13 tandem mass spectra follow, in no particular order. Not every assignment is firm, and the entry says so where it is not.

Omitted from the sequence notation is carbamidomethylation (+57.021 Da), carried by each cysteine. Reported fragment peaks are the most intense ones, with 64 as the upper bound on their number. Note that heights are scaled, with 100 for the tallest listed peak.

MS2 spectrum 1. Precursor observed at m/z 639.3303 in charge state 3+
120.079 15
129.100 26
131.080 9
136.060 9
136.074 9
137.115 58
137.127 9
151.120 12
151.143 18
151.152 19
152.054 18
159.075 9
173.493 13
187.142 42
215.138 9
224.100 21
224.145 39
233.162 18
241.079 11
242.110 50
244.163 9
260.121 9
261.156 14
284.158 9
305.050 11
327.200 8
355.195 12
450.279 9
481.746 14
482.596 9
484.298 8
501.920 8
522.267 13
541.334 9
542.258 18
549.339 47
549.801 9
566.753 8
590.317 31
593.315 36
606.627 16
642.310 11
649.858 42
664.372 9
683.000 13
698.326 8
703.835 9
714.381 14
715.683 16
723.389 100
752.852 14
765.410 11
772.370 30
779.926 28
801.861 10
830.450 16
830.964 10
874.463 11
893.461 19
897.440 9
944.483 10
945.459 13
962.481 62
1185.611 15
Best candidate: ASTIFLSK(+8)S(ph)QTDVR(+10)EK(+8)
Chance of being right: 98%
Other contenders: none
Matched peaks: 723.389 y12-H3PO4 2+, 962.481 y8-H3PO4, 137.115 y1-H2O, 242.110 b3-H2O, 549.339 y4, 187.142 internal TI-CO, 649.858 y11-H3PO4 2+, 224.145 internal SK(+8), 593.315 y10-H3PO4 2+, 772.370 y12 2+, 779.926 y13-H3PO4 2+, 893.461 y7, 233.162 internal IF-CO, 830.450 y14-H3PO4 2+, 1185.611 y10-H3PO4, 120.079 imm F, 481.746 y8-H3PO4 2+, 261.156 internal IF, 355.195 b4-H2O, 765.410 y6, 642.310 y10 2+, 830.964 y14-H3PO4 2+ 13C, 131.080 a2, 450.279 y3, 260.121 b3, 664.372 y5, 159.075 b2, 549.801 y9-H3PO4 2+, 284.158 y2, 215.138 internal TI, 484.298 internal FLSK(+8)

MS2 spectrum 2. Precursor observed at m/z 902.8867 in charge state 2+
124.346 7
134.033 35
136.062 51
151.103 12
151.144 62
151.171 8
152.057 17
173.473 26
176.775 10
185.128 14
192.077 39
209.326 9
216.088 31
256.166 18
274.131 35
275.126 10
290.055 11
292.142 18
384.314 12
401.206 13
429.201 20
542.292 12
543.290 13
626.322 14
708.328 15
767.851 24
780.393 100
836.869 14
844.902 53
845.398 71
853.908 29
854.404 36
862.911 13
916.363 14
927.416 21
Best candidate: unassigned

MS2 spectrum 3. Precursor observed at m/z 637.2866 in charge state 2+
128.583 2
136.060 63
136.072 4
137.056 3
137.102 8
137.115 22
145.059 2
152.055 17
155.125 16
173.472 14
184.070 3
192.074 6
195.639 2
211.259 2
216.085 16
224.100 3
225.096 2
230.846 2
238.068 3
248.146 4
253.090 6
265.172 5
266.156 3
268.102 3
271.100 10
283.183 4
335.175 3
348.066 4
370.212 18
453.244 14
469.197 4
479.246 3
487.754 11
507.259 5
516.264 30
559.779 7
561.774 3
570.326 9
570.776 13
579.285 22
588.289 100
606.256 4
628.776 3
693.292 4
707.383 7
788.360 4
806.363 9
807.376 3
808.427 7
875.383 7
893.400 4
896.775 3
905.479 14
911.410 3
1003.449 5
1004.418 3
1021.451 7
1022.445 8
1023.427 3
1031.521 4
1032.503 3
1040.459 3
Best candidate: GSGS(ph)PTHSLSQK(+8)
Chance of being right: 99%
Other contenders: none
Matched peaks: 588.289 precursor-H3PO4 2+, 516.264 y10-H3PO4 2+, 137.115 y1-H2O, 370.212 y3, 155.125 y1, 905.479 y8, 453.244 y8 2+, 487.754 y9-H3PO4 2+, 271.100 b4-H3PO4, 806.363 b9-H3PO4, 570.326 y5, 1022.445 b11-H3PO4 13C, 707.383 y6, 1021.451 b11-H3PO4, 808.427 y7, 559.779 y11-H3PO4 2+, 265.172 y2-H2O, 606.256 b7-H3PO4, 469.197 b6-H3PO4, 283.183 y2, 893.400 b10-H3PO4, 1031.521 y10-H3PO4, 693.292 b8-H3PO4, 266.156 y2-NH3, 807.376 b9-H3PO4 13C, 184.070 b3-H2O, 225.096 internal HS, 145.059 b2

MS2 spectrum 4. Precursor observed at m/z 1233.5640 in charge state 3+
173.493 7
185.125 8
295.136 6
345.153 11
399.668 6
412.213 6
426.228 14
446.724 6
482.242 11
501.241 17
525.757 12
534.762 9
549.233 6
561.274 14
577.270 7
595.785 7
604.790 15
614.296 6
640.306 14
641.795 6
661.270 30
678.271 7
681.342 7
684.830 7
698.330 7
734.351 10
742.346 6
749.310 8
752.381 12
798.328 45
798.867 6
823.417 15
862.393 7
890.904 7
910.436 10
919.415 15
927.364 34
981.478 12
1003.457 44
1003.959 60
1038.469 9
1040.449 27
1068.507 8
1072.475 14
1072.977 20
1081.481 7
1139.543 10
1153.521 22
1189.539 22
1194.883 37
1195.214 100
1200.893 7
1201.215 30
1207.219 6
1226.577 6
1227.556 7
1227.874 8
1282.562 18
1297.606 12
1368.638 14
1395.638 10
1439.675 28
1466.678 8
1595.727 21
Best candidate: R(+10)STAPSAAASASASAAASS(ph)PAGGGAEALELLEHCGVCR(+10)
Chance of being right: 95%
Other contenders: R(+10)STAPSAAASASASAAAS(ph)SPAGGGAEALELLEHCGVCR(+10) (prob. 5%)
Positional isomers that this scan does not fully resolve.
Matched peaks (top candidate): 1003.959 y19 2+ 13C, 798.328 y6, 1003.457 y19 2+, 927.364 y7, 661.270 y5, 1201.215 precursor-H3PO4 3+ 13C, 1439.675 b17, 1040.449 y8, 1153.521 y9, 1595.727 y13, 1282.562 y10, 501.241 y4, 919.415 y17 2+, 823.417 b9, 604.790 b14-H2O 2+, 640.306 b15-H2O 2+, 426.228 b4, 1368.638 b16, 561.274 b13-H2O 2+, 525.757 b12-H2O 2+, 981.478 b11, 752.381 b8, 1297.606 b15, 482.242 b11-H2O 2+, 345.153 y2, 910.436 b10, 734.351 b8-H2O, 1395.638 y11, 1139.543 b13, 534.762 b12 2+, 1466.678 y12, 1227.874 precursor-NH3 3+, 1068.507 b12, 185.125 y1, 681.342 b7, 1200.893 precursor-H3PO4 3+, 1081.481 y21-H3PO4 2+, 862.393 y15 2+, 698.330 y11 2+, 1227.556 precursor-H2O 3+, 684.830 b16 2+, 577.270 y9 2+, 890.904 y16 2+, 1226.577 b14, 412.213 b9 2+, 399.668 y6 2+, 641.795 y10 2+, 446.724 b10-H2O 2+

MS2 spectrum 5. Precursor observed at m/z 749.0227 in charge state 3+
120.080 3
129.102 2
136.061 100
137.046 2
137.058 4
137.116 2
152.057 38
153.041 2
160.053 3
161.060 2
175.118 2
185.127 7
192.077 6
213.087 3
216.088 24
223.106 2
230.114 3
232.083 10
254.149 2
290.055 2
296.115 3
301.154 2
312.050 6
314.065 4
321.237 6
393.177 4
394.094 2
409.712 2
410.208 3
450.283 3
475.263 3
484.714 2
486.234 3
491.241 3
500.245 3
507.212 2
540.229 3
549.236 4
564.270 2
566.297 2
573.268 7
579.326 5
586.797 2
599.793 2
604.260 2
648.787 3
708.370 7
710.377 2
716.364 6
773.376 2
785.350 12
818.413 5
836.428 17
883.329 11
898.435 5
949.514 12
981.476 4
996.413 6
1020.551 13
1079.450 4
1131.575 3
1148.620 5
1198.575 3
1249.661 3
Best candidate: R(+10)SYSS(ph)PDITQAIQEEEK(+8)R(+10)
Chance of being right: 55%
Other contenders: R(+10)SYS(ph)SPDITQAIQEEEK(+8)R(+10) (prob. 35%)
Positional isomers that this scan does not fully resolve.
Matched peaks (top candidate): 836.428 y6, 1020.551 y8, 949.514 y7, 785.350 b7-H3PO4, 883.329 b7, 185.127 y1, 708.370 y5, 573.268 b5-H3PO4, 716.364 precursor-H3PO4 3+, 996.413 b8, 321.237 y2, 898.435 b8-H3PO4, 579.326 y4, 1148.620 y9, 818.413 y6-H2O, 1079.450 b9-H2O, 549.236 b9 2+, 393.177 b7-H3PO4 2+, 230.114 internal TQ, 1249.661 y10, 410.208 y6-NH3 2+, 486.234 b4-H2O, 648.787 b11 2+, 540.229 b9-H2O 2+, 213.087 internal PD, 1131.575 y9-NH3, 500.245 b9-H3PO4 2+, 475.263 y7 2+, 1198.575 b11-H3PO4, 450.283 y3, 409.712 y6-H2O 2+, 599.793 b11-H3PO4 2+, 566.297 y9-NH3 2+, 564.270 b10-H3PO4 2+, 604.260 b10-H2O 2+, 254.149 b2, 301.154 internal TQA

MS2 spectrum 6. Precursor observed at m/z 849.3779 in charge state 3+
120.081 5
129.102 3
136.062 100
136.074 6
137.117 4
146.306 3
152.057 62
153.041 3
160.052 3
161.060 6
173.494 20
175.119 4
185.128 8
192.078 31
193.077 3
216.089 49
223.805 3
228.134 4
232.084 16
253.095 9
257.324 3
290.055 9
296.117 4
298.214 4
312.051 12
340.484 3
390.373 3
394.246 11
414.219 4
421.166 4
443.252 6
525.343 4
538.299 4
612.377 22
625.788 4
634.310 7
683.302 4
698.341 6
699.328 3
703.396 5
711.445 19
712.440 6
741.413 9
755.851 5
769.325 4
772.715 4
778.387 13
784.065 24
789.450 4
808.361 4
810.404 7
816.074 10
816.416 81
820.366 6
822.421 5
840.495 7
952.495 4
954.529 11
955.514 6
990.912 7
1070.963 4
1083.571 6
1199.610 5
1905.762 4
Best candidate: VQR(+10)PK(+8)EES(ph)S(ph)EDENEVSNILR(+10)
Chance of being right: 99%
Other contenders: none
Matched peaks: 612.377 y5, 711.445 y6, 394.246 b3, 954.529 y8, 185.128 y1, 840.495 y7, 1083.571 y9, 712.440 y6 13C, 443.252 b7 2+, 625.788 b10-H3PO4 2+, 683.302 b11-H3PO4 2+, 525.343 y4, 228.134 b2, 298.214 y2

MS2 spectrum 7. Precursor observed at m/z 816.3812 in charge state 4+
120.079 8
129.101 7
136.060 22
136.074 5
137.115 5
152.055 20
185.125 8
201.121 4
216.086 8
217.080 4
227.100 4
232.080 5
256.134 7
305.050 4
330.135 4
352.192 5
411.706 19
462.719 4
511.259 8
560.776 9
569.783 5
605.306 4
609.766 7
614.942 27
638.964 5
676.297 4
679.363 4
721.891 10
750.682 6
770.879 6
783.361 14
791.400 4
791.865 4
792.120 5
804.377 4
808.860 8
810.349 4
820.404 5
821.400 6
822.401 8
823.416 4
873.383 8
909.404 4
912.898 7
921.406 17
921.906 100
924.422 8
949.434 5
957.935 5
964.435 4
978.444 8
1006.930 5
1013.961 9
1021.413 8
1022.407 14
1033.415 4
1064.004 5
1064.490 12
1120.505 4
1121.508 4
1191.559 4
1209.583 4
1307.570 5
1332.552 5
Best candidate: none found

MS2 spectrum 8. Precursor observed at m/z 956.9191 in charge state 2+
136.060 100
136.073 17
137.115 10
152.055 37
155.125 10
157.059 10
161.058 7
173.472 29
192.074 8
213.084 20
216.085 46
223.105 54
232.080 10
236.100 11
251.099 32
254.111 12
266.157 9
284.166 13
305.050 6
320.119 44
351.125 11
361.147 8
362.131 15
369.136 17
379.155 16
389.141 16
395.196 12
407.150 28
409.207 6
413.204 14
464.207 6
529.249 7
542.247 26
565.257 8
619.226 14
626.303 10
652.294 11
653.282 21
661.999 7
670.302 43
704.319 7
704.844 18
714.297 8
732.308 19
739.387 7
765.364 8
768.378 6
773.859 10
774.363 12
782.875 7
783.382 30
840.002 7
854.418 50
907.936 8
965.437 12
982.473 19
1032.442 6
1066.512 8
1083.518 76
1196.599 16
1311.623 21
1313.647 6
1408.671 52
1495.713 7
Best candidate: SYS(ph)SPDITQAIQEEEK(+8)
Chance of being right: 75%
Other contenders: SYSS(ph)PDITQAIQEEEK(+8) (prob. 25%)
Positional isomers that this scan does not fully resolve.
Matched peaks (top candidate): 1083.518 y9, 223.105 a2, 1408.671 y12, 854.418 y7, 320.119 b3-H3PO4, 670.302 y5, 251.099 b2, 783.382 y6, 407.150 b4-H3PO4, 542.247 y4, 653.282 y5-NH3, 1311.623 y11, 213.084 internal PD, 732.308 b7-H3PO4, 982.473 y8, 704.844 y12 2+, 136.073 imm Y, 1196.599 y10, 619.226 b6-H3PO4, 413.204 y3, 284.166 y2, 965.437 y8-NH3, 395.196 y3-H2O, 652.294 y5-H2O, 137.115 y1-H2O, 155.125 y1, 626.303 internal PDITQA, 266.157 y2-H2O, 1066.512 y9-NH3, 765.364 y6-H2O, 1495.713 y13, 782.875 y14-H3PO4 2+, 1032.442 b10-H3PO4

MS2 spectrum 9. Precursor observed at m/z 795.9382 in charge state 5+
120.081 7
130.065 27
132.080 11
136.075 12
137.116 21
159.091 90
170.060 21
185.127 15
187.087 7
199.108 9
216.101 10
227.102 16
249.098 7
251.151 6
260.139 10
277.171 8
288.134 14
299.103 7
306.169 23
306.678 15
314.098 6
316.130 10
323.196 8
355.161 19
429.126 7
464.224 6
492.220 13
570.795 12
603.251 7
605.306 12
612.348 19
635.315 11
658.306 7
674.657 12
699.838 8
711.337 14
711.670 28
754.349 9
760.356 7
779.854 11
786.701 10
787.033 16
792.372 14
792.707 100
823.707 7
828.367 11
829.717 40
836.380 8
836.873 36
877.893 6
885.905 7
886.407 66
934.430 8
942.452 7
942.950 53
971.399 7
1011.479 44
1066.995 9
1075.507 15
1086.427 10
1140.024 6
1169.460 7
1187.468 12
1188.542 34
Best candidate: WK(+8)GYDS(ph)EDDTWEPEQHLVNCEEYIHDFNR(+10)R(+10)
Chance of being right: 95%
Other contenders: none
Matched peaks: 792.707 y18 3+, 159.091 imm W, 886.407 y13 2+, 942.950 y14 2+, 1011.479 y15 2+, 836.873 y12 2+, 306.169 b2-NH3, 612.348 y4, 355.161 internal PEQ, 227.102 internal EP, 1075.507 y16 2+, 306.678 y4 2+, 185.127 y1, 288.134 internal TW, 492.220 internal PEQH, 674.657 y15 3+, 1187.468 b10-H3PO4, 136.075 imm Y, 570.795 y8 2+, 605.306 internal PEQHL, 635.315 y9 2+, 828.367 y12-NH3 2+, 779.854 y11 2+, 260.139 internal TW-CO, 1086.427 b9-H3PO4, 316.130 internal WE, 199.108 internal EP-CO, 1066.995 y16-NH3 2+, 699.838 y10 2+, 323.196 b2, 934.430 y14-NH3 2+, 971.399 b8-H3PO4, 760.356 y17 3+, 120.081 imm F, 658.306 b5, 877.893 y13-NH3 2+, 251.151 internal HL, 1140.024 y17 2+

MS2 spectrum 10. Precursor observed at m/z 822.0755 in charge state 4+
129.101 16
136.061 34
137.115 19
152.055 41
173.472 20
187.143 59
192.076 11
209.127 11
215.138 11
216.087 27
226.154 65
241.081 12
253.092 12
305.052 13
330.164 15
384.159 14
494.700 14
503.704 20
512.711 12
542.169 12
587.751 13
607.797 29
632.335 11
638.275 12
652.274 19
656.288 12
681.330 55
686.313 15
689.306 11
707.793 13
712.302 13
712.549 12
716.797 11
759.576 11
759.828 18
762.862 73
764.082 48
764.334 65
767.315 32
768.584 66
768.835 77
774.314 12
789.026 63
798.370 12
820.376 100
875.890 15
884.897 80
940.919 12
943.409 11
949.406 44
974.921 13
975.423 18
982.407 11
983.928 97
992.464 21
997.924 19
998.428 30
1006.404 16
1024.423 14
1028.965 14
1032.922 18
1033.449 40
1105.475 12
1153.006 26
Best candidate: unidentified

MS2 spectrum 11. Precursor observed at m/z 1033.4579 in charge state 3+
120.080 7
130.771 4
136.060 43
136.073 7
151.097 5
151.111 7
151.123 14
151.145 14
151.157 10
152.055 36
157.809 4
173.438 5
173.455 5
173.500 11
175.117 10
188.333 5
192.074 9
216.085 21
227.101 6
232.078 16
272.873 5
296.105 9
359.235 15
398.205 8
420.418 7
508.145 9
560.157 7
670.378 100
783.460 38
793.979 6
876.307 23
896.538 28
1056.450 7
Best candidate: no confident match

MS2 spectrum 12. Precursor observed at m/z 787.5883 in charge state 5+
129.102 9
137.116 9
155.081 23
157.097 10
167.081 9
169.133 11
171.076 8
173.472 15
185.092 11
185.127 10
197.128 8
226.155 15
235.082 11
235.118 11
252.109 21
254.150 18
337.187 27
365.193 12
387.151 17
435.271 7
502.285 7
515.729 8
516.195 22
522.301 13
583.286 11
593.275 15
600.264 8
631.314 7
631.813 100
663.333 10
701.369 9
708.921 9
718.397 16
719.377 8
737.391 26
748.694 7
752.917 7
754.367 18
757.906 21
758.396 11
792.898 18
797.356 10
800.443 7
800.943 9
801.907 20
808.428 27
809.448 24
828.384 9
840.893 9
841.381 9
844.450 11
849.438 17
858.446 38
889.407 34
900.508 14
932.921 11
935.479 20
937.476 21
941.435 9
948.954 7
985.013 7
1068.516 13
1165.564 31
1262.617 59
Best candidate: NS(ph)PVTK(+8)TPPR(+10)DLPTIPGVTSPSSDEPPMEASQSHLR(+10)
Chance of being right: 80%
Other contenders: NSPVTK(+8)T(ph)PPR(+10)DLPTIPGVTSPSSDEPPMEASQSHLR(+10) (prob. 10%)
Positional isomers that this scan does not fully resolve.
Matched peaks (top candidate): 631.813 y11 2+, 1262.617 y11, 858.446 b15 2+, 889.407 y16 2+, 1165.564 y10, 808.428 y7, 737.391 y6, 809.448 b15-H3PO4 2+, 155.081 internal PG, 516.195 internal PSSDE, 937.476 y8, 935.479 b17 2+, 801.907 b14 2+, 792.898 b14-H2O 2+, 254.150 internal PGV, 849.438 b15-H2O 2+, 387.151 internal PSSD, 718.397 b7-H3PO4, 593.275 y16 3+, 522.301 y4, 1068.516 y9, 185.092 internal SP, 583.286 y10 2+, 932.921 y17 2+, 169.133 internal PV-CO, 185.127 y1, 797.356 y14 2+, 157.097 internal GV, 129.102 internal GV-CO, 167.081 internal SP-H2O, 197.128 internal PV, 719.377 y6-H2O, 985.013 b18 2+, 752.917 b14-H3PO4 2+, 435.271 y3

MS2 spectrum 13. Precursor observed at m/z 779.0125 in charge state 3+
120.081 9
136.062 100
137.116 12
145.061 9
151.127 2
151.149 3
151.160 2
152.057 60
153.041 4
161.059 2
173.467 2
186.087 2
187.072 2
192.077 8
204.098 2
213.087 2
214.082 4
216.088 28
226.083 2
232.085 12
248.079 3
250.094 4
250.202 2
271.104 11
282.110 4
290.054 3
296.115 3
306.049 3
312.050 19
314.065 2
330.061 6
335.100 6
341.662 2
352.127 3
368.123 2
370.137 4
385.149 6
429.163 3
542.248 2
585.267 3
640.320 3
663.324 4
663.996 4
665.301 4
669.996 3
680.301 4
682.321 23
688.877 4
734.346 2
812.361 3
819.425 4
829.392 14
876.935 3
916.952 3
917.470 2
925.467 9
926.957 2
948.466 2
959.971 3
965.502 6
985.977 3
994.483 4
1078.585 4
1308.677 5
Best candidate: SGSSS(ph)PDSEITELK(+8)FPSINHD
Chance of being right: 90%
Other contenders: none
Matched peaks: 682.321 y6, 829.392 y7, 271.104 y2, 120.081 imm F, 145.061 b2, 925.467 y16 2+, 965.502 y8, 385.149 y3, 1308.677 y11, 819.425 y14 2+, 214.082 b3-H2O, 1078.585 y9, 665.301 y6-NH3, 959.971 y17-H3PO4 2+, 812.361 y7-NH3, 876.935 y15 2+, 585.267 y5, 429.163 internal PDSE, 916.952 y16-NH3 2+, 926.957 b18-H3PO4 2+, 341.662 y6 2+, 368.123 y3-NH3, 948.466 y8-NH3, 204.098 a3, 542.248 internal PDSEI

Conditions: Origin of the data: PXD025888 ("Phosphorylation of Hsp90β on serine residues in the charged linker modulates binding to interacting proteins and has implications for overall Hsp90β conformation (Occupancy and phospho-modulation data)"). The sample material stems from Homo sapiens. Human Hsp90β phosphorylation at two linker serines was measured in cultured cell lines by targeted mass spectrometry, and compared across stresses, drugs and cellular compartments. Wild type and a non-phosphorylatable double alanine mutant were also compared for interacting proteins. Source instrument: Orbitrap Fusion.